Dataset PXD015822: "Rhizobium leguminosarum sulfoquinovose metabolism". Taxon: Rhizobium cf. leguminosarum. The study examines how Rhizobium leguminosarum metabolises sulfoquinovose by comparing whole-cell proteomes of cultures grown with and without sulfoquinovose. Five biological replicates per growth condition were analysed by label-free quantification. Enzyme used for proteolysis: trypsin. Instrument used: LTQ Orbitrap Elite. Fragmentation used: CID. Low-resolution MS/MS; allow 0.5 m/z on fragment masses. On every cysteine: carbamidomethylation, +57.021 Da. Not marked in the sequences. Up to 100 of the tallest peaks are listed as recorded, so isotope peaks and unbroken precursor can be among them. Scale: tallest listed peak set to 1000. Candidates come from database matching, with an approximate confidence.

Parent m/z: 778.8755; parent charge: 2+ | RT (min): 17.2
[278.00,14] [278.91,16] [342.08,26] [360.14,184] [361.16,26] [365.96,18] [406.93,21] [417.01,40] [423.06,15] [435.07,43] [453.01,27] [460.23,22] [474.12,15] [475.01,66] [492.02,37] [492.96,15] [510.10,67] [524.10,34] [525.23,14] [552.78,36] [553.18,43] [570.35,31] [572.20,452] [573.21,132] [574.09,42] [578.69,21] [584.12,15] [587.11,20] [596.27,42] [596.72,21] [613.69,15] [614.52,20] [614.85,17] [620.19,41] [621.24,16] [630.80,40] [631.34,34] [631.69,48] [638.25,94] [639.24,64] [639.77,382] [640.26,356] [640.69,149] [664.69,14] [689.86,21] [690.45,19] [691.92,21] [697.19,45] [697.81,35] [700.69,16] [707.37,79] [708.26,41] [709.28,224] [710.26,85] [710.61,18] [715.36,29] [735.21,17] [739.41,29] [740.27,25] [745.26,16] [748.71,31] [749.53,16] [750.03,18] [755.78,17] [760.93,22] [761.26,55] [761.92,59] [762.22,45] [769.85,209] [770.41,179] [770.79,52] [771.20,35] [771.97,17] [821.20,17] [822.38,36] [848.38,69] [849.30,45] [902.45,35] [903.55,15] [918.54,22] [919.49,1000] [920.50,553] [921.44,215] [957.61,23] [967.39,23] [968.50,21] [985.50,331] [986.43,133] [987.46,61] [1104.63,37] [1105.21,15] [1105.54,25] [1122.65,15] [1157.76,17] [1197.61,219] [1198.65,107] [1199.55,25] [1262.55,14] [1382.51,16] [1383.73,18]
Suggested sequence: YDSSGKPIHPDANR - 99%
Molecular formula: C66H101N21O23 | Bonds covered: 9 of 13 | Observed mass: 1555.736 Da
Annotated peaks: y3-H2O = 342.08 | y3 = 360.14 | y3 iso1 = 361.16 | b4-H2O = 435.07 | b4 = 453.01 | y8++ = 460.23 | b5 = 510.10 | y10++ = 552.78 | y5 = 572.20 | y5 iso1 = 573.21 | y11++ = 596.27 | b6-H2O = 620.19 | b6 = 638.25 | y12++ = 639.77 | y6 = 709.28 | y6 iso1 = 710.26 | precursor-H2O++ = 769.85 | y7 = 822.38 | b8 = 848.38 | b8 iso1 = 849.30 | y8-NH3 = 902.45 | y8-NH3 iso1 = 903.55 | y8 = 919.49 | y8 iso1 = 920.50 | b9-H2O = 967.39 | b9 = 985.50 | b9 iso1 = 986.43 | y10 = 1104.63 | b11 = 1197.61 | b11 iso1 = 1198.65